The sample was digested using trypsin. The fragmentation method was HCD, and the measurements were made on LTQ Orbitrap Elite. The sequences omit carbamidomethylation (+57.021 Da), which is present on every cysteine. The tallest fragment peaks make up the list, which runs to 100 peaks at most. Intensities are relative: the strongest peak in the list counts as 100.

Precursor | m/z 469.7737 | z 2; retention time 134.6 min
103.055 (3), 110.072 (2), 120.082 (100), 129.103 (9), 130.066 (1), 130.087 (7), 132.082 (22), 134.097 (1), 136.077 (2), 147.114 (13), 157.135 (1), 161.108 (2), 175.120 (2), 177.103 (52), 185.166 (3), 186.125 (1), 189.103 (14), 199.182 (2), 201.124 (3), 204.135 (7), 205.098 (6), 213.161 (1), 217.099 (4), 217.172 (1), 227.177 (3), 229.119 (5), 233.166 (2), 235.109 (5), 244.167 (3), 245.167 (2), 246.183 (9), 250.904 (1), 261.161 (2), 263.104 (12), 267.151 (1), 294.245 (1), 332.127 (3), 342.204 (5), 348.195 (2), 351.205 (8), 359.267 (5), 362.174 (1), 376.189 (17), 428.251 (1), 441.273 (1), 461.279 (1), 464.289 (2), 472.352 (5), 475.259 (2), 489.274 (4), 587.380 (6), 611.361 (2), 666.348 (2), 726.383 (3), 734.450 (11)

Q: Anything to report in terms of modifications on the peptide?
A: No, nothing to report.

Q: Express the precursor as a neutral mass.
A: Multiplying (m/z − 1.00728) by 2 gives a neutral mass of 937.533 Da.

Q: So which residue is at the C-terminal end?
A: Lysine, written K.

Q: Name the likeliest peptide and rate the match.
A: GFFDILVK, high, 99%

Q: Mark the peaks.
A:
147.114 → y1
246.183 → y2
359.267 → y3
472.352 → y4
587.380 → y5
734.450 → y6
205.098 → b2
129.103 → y1-18
130.087 → y1-17
177.103 → a2
185.166 → int LV-28
199.182 → int IL-28
201.124 → int DI-28
213.161 → int LV
227.177 → int IL
229.119 → int DI
235.109 → int FD-28
263.104 → int FD
342.204 → int DIL
376.189 → int FDI
441.273 → int DILV
489.274 → int FDIL
120.082 → F immonium

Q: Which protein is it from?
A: NADH-cytochrome b5 reductase (CAALFM_CR09110CA, A0A1D8PTX6), residues 126 to 133.

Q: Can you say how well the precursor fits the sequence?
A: The theoretical value, m/z 469.7709, yields a relative error of +5.9 ppm.